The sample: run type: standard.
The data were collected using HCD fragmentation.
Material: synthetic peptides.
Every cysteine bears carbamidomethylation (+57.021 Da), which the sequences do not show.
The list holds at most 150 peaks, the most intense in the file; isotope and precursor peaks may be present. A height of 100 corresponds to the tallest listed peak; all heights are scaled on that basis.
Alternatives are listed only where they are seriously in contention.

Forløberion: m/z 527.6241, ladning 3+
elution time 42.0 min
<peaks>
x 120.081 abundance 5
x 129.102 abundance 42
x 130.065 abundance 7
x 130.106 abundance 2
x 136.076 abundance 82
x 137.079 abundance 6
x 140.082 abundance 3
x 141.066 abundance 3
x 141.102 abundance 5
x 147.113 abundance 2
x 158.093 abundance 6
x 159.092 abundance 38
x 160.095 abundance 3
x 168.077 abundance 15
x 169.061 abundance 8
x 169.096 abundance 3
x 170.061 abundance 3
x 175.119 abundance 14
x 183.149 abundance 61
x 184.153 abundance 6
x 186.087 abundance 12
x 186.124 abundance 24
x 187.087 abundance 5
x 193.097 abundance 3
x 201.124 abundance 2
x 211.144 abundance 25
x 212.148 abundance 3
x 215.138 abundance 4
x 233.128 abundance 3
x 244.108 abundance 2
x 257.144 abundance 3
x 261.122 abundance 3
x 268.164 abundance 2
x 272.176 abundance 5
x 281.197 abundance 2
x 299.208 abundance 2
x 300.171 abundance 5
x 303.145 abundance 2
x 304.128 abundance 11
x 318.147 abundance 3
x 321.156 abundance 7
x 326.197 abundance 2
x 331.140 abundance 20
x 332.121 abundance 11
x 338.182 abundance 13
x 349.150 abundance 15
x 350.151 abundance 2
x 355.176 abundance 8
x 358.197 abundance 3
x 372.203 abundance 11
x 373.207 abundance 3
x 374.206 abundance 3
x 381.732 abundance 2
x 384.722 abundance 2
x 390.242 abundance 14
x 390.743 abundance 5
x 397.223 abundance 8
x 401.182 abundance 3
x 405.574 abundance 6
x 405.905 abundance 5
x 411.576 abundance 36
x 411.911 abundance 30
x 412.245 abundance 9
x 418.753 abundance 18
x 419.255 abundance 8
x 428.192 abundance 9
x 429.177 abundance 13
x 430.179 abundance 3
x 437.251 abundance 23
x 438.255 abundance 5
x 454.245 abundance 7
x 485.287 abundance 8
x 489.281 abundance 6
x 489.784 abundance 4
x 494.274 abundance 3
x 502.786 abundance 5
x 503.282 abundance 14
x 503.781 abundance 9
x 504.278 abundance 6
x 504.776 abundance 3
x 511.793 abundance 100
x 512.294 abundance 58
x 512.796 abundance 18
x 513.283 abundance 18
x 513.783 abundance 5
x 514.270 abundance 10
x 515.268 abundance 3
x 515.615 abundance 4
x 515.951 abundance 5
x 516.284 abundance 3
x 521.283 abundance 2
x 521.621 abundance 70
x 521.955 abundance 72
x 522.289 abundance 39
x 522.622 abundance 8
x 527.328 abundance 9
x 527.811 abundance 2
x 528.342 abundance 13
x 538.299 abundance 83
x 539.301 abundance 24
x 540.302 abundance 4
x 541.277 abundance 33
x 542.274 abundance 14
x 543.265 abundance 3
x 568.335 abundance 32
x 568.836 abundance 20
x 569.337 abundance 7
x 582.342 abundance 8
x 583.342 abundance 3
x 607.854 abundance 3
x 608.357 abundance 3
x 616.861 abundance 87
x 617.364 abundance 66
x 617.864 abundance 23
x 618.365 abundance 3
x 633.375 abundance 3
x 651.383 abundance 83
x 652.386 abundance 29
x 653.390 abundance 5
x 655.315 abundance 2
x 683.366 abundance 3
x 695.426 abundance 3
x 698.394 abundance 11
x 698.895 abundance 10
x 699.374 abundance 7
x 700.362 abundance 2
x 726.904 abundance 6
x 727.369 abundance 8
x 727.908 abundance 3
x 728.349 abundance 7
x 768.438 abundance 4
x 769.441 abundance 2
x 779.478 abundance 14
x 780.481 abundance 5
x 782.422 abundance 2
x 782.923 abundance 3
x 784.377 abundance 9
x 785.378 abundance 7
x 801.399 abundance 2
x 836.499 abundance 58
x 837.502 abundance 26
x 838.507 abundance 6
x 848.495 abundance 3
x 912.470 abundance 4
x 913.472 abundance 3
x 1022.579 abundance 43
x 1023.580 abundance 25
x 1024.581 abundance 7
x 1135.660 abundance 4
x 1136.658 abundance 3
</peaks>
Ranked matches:
* QGYPIWGKLTVYR - secure, 99%
PTMs: none | Elemental formula: C76H113N19O18 | Monoisotopic mass: 1579.8511 Da | Mass error: -0.4 ppm | Share of listed intensity explained: 87% | Order taken from the database: none
Peaks accounted for: 511.793 y8(2+), 616.861 y10(2+), 538.299 y4, 651.383 y5, 136.076 Imm-Y, 521.955 p-H2O(3+) isotope, 521.621 p-H2O(3+), 617.364 y10(2+) isotope, 183.149 int. PI-CO, 836.499 y7, 512.294 y8(2+) isotope, 1022.579 y8, 522.289 p-H2O(3+) 2nd isotope, 159.092 Imm-W, 411.576 y10(3+), 541.277 b5-H2O, 568.335 y9(2+), 411.911 y10(3+) isotope, 652.386 y5 isotope, 837.502 y7 isotope, 1023.580 y8 isotope, 211.144 int. PI, 539.301 y4 isotope, 186.124 int. GK, 617.864 y10(2+) 2nd isotope, 437.251 y3, 568.836 y9(2+) isotope, 331.140 b3-H2O, 512.796 y8(2+) 2nd isotope, 513.283 b9-H2O(2+), 418.753 y7(2+), 349.150 b3, 168.077 b2-H2O, 175.119 y1, 503.282 y8-NH3(2+), 779.478 y6, 390.242 y6(2+), 429.177 b4-NH3, 338.182 y2, 186.087 b2, 698.394 y11(2+), 332.121 b3-NH3, 372.203 int. WGK, 698.895 y11(2+) isotope, 784.377 b7-H2O, 428.192 b4-H2O, 412.245 y10(3+) 2nd isotope, 503.781 y8-NH3(2+) isotope, 419.255 y7(2+) isotope, 582.342 int. PIWGK, 169.061 b2-NH3, 522.622 p-H2O(3+) 3rd isotope, 397.223 int. PIW, 485.287 int. IWGK, 454.245 int. PIWG, 321.156 a3, 1024.581 y8 2nd isotope, 569.337 y9(2+) 2nd isotope, 785.378 b7-H2O isotope, 137.079 Imm-Y isotope, 504.278 y8-NH3(2+) 2nd isotope, 726.904 y12(2+), 838.507 y7 2nd isotope, 184.153 int. PI-CO isotope, 158.093 a2, 502.786 y8-H2O(2+), 390.743 y6(2+) isotope, 653.390 y5 2nd isotope, 300.171 int. IW, 780.481 y6 isotope, 438.255 y3 isotope, 513.783 b9-H2O(2+) isotope, 272.176 int. IW-CO, 1135.660 y9, 215.138 int. LT, 540.302 y4 2nd isotope, 912.470 b8-H2O, 261.122 int. YP, 504.776 y8-NH3(2+) 3rd isotope, 160.095 Imm-W isotope, 1136.658 y9 isotope, 608.357 y10-H2O(2+) isotope, 695.426 int. PIWGKL, 374.206 int. YPI, 913.472 b8-H2O isotope, 633.375 y5-H2O, 618.365 y10(2+) 3rd isotope, 212.148 int. PI isotope, 583.342 int. PIWGK isotope, 607.854 y10-H2O(2+), 373.207 int. WGK isotope, 318.147 int. GYP, 430.179 b4-NH3 isotope, 233.128 int. YP-CO, 201.124 int. TV, 299.208 int. GKL, 244.108 int. WG, 381.732 y6-NH3(2+), 350.151 b3 isotope, 326.197 y5(2+)